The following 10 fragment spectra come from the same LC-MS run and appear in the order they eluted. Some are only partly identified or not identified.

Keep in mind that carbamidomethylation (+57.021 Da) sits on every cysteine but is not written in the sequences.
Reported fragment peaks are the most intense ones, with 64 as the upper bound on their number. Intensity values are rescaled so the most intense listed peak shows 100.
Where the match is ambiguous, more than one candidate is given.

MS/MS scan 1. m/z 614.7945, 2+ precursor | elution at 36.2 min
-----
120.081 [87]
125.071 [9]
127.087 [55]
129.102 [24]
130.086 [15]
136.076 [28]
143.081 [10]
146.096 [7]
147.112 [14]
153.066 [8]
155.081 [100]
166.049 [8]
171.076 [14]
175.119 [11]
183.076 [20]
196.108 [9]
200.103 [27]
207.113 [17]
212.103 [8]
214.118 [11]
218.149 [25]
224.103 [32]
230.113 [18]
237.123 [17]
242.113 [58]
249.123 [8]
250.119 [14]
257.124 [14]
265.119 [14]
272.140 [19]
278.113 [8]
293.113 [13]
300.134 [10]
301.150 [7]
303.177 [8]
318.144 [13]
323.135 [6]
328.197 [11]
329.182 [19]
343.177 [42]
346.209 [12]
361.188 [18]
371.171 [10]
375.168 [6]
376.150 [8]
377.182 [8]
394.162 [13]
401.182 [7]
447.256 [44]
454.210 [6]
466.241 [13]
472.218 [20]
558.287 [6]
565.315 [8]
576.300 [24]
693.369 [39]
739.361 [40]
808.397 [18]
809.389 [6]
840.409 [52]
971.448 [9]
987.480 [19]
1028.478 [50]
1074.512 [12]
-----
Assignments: {"Y immonium": 136.076, "y(1)+": 175.119, "b(2)-NH3+": 183.076, "b(2)+": 200.103, "b(3)+": 257.124, "y(3)+": 303.177, "y(4)+": 466.241, "y(7)+": 693.369, "y(8)+": 808.397, "y(10)+": 1028.478}
Suggested sequence: AQGYDGAVYGAR at M+1 [99%]
Bond coverage: 7 of 11 | Order not fixed by the main ion series: A1-Q2, G6-V8, G10-A11

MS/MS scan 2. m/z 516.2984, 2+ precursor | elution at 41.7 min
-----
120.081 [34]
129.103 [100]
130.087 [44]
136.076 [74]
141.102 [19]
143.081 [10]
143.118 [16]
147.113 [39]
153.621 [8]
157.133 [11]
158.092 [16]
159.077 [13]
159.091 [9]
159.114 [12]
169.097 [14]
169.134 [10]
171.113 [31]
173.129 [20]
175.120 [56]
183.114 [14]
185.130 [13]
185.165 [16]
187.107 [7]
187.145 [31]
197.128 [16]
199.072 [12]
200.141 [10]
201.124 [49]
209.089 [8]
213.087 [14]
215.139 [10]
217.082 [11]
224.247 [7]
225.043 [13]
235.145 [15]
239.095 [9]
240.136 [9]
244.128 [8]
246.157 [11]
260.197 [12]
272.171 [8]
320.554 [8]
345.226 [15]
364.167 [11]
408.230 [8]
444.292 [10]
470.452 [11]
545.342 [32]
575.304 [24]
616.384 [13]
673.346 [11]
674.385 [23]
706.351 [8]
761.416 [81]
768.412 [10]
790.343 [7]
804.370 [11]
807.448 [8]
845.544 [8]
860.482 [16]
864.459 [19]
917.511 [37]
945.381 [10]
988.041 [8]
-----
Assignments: {"a(2)+": 143.118, "y(1)-NH3+": 158.092, "b(2)+": 171.113, "y(1)+": 175.120, "GVS internal": 244.128, "y(2)+": 246.157, "y(3)+": 345.226, "y(4)+": 444.292, "y(5)+": 545.342, "y(6)+": 674.385, "y(7)+": 761.416, "y(8)+": 860.482, "y(9)+": 917.511}
Suggested sequence: LGVSETVVAR at M+1 [99%]
Bond coverage: 9 of 9 | Order not fixed by the main ion series: none

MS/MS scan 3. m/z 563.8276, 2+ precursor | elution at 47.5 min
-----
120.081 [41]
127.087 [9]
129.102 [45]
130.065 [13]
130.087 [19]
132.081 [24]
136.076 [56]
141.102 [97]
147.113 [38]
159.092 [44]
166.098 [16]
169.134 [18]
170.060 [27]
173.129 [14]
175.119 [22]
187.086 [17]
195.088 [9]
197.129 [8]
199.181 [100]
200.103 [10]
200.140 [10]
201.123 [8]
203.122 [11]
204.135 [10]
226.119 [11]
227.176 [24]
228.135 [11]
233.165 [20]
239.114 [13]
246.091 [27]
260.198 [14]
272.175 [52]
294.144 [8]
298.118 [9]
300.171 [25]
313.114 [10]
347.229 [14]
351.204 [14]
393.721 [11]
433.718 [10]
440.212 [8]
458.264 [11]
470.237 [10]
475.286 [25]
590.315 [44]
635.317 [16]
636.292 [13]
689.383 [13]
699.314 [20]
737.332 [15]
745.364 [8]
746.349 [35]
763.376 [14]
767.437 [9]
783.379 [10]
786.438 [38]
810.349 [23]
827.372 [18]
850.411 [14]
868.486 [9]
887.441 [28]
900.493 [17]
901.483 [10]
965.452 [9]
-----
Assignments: {"y(1)-H2O+": 129.102, "y(1)-NH3+": 130.087, "y(1)+": 147.113, "a(2)+": 199.181, "b(2)+": 227.176, "y(2)+": 260.198, "y(3)+": 347.229, "y(7)++": 393.721, "PVN[+0.9840]Q internal": 440.212, "y(4)-NH3+": 458.264, "y(4)+": 475.286, "y(5)+": 590.315, "y(6)+": 689.383, "y(7)+": 786.438}
Suggested sequence: LINPVN[+0.9840]QSIK [98%]
Bond coverage: 8 of 9 | Order not fixed by the main ion series: none

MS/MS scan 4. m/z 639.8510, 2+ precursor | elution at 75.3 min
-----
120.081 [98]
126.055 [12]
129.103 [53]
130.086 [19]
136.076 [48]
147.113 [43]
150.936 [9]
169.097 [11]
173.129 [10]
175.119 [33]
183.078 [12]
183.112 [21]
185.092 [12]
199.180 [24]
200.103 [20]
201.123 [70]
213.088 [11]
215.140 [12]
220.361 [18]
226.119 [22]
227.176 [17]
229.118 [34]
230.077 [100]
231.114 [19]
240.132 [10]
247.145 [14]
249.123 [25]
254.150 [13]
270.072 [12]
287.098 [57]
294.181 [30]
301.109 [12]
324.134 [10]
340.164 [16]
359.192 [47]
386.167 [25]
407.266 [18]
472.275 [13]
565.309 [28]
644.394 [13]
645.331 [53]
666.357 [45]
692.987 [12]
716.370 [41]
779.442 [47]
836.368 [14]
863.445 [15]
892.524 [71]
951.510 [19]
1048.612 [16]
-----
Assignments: {"Y immonium": 136.076, "y(1)+": 175.119, "b(2)+": 230.077, "b(3)-NH3+": 270.072, "b(3)+": 287.098, "b(4)+": 386.167, "y(5)+": 565.309, "y(6)+": 666.357, "y(7)+": 779.442, "y(8)+": 892.524, "y(10)+": 1048.612}
Suggested sequence: NDGVIITGIYGR at M+1 [99%]
Bond coverage: 7 of 11 | Order not fixed by the main ion series: N1-D2, G8-G11

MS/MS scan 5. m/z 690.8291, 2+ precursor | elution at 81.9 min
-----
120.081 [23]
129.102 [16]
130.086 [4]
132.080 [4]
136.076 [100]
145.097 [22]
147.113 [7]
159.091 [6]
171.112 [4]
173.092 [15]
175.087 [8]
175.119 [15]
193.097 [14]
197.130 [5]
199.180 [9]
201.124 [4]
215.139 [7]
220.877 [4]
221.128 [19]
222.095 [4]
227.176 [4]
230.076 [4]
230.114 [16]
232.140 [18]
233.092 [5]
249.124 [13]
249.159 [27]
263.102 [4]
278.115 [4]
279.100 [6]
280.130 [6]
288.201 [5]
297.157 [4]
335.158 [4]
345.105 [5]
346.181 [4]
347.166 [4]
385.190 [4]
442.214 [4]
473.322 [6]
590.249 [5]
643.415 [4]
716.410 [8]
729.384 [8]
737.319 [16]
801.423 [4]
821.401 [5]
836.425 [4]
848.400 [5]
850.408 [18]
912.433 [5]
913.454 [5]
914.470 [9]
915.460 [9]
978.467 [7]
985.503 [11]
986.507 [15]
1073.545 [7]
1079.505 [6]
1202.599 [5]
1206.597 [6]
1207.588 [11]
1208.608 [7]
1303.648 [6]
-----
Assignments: {"F immonium": 120.081, "b(2)+": 171.112, "y(1)+": 175.119, "y(2)+": 232.140, "y(3)+": 347.166, "b(4)-H2O+": 385.190, "y(5)+": 590.249, "y(6)+": 737.319, "y(7)+": 850.408, "y(8)+": 978.467, "y(9)+": 1079.505}
Suggested sequence: LGMTQIFNEN[+0.9840]GR [85%]; LGMTQIFN[+0.9840]ENGR [10%]
Bond coverage: 9 of 11 | Order not fixed by the main ion series: L1-G2, N8-E9

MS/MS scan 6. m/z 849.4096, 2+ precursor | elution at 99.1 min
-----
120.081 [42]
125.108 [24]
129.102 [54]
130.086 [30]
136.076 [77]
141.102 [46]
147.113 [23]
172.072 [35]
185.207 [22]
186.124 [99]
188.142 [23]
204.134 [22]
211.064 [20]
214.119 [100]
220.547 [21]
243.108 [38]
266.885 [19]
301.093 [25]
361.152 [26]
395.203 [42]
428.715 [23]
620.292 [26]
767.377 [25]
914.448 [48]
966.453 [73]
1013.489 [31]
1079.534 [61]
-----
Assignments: {"F immonium": 120.081, "Y immonium": 136.076, "b(2)+": 172.072, "y(3)+": 395.203, "y(7)+": 767.377, "y(8)+": 914.448, "y(9)+": 1013.489}
Suggested sequence: GNVEDGLVFIGSN[+0.9840]GYR [75%]

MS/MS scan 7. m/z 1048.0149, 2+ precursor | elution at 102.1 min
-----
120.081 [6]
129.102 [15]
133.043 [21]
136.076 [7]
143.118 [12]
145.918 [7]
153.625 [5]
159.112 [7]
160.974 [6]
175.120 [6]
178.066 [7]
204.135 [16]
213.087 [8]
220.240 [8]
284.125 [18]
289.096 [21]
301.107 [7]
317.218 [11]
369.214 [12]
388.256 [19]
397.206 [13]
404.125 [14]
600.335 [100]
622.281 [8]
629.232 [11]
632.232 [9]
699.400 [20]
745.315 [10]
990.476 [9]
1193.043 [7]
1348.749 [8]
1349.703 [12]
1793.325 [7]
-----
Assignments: {"F immonium": 120.081, "y(1)-H2O+": 129.102, "C(cam) immonium": 133.043, "a(2)+": 159.112, "y(2)+": 204.135, "PD internal": 213.087, "PDA internal": 284.125, "CQ internal": 289.096, "y(3)+": 317.218, "y(4)+": 388.256, "PDAL internal": 397.206, "CQD internal": 404.125, "y(6)+": 600.335, "b(6)-H2O+": 629.232, "y(7)+": 699.400}
Suggested sequence: SVCQDGVSNTFSIVPDALGK at M+1 [85%]; SVCQDGVSN[+0.9840]TFSIVPDALGK [5%]
Bond coverage: 5 of 19 | Order not fixed by the main ion series: S1-I13, P15-D16, G19-K20

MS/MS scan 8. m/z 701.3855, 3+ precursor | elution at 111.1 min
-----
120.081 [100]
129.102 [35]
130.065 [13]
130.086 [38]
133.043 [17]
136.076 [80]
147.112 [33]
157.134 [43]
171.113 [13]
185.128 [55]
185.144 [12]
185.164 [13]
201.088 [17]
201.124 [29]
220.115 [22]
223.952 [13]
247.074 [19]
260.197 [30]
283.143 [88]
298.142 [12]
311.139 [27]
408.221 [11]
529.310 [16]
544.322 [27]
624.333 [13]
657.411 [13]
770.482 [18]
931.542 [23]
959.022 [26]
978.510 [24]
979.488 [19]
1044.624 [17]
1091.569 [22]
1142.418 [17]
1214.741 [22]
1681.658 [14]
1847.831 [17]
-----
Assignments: {"y(1)-H2O+": 129.102, "y(1)-NH3+": 130.086, "y(1)+": 147.112, "a(2)+": 157.134, "b(2)+": 185.128, "y(2)+": 260.197, "y(8)+": 931.542, "y(17)++": 959.022, "y(9)+": 1044.624, "y(11)+": 1214.741}
Suggested sequence: IAVDMVEEGLITKEEAILK at M+1 [90%]
Bond coverage: 6 of 18 | Order not fixed by the main ion series: I1-A2, V3-E8, G9-L10, T12-I17

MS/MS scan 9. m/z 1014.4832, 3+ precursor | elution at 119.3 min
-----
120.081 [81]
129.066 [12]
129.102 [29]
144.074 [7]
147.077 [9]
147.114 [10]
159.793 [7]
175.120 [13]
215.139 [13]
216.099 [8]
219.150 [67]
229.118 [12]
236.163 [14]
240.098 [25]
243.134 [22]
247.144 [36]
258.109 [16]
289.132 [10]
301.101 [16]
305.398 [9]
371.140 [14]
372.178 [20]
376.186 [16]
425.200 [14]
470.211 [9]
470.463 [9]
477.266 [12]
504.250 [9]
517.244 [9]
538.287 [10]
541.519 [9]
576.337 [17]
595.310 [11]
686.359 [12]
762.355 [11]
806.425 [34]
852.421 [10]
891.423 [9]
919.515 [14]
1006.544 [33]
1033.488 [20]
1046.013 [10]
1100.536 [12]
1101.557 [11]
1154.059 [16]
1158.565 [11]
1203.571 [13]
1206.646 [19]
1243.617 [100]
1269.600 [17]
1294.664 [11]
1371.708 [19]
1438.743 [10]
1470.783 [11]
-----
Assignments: {"F immonium": 120.081, "y(2)-NH3++": 144.074, "y(1)+": 175.120, "EI-CO internal": 215.139, "a(2)+": 219.150, "VE internal": 229.118, "EQ-H2O internal": 240.098, "EI internal": 243.134, "b(2)+": 247.144, "EQ internal": 258.109, "b(3)+": 376.186, "b(4)+": 504.250, "y(9)++": 517.244, "y(12)++": 686.359, "y(6)+": 762.355, "y(7)+": 891.423, "y(9)+": 1033.488, "y(18)++": 1046.013, "y(20)++": 1154.059, "y(21)++": 1203.571, "y(11)+": 1243.617, "y(12)+": 1371.708, "y(13)+": 1470.783}
Suggested sequence: FVEQMVSEFTENEVKPIAAEIDETER at M+1 [95%]
Bond coverage: 13 of 25 | Order not fixed by the main ion series: F1-V2, S7-E8, F9-E13, P16-I17, I21-E25

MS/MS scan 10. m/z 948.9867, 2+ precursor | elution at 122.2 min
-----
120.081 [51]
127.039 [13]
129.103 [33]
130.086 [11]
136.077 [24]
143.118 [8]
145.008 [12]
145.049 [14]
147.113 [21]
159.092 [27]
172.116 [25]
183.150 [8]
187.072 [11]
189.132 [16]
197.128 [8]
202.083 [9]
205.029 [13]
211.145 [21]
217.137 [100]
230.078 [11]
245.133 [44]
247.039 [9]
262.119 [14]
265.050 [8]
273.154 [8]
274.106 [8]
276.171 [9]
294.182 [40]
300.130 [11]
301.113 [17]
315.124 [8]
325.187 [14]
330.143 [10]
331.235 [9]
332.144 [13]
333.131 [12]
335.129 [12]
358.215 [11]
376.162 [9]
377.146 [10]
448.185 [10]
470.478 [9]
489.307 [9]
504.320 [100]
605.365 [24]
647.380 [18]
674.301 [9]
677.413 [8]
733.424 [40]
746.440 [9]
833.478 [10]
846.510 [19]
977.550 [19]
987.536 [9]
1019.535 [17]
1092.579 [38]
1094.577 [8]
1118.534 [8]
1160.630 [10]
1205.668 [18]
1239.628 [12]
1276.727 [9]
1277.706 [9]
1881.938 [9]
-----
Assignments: {"F immonium": 120.081, "y(1)-H2O+": 129.103, "y(1)-NH3+": 130.086, "y(1)+": 147.113, "PL-CO internal": 183.150, "N[+0.9840]A internal": 187.072, "NN[+0.9840]-CO internal": 202.083, "PL internal": 211.145, "a(2)+": 217.137, "NN[+0.9840] internal": 230.078, "b(2)+": 245.133, "FN internal": 262.119, "y(2)-H2O+": 276.171, "y(2)+": 294.182, "NN[+0.9840]A internal": 301.113, "PLF internal": 358.215, "FNN[+0.9840] internal": 377.146, "FNN[+0.9840]A internal": 448.185, "y(4)+": 504.320, "y(5)+": 605.365, "b(6)-H2O+": 674.301, "y(7)+": 733.424, "y(8)+": 846.510, "y(9)+": 977.550, "y(10)+": 1092.579, "y(11)+": 1205.668}
Suggested sequence: MIFNN[+0.9840]AIDMIGATPLFK [45%]; MIFN[+0.9840]NAIDMIGATPLFK [35%]; MIFNNAIDMIGATPLFK at M+1 [20%]

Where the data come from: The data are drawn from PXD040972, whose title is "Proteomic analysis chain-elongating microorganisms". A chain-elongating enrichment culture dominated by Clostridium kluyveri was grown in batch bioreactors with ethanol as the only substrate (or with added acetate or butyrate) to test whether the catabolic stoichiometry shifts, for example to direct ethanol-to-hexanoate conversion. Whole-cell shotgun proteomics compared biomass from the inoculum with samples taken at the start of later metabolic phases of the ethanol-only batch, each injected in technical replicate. The sample: organism: Clostridium kluyveri-dominated enrichment culture; material: cell pellet; medium: mineral medium. Cleaved with trypsin. The instrument was Q Exactive, and the fragmentation method was HCD.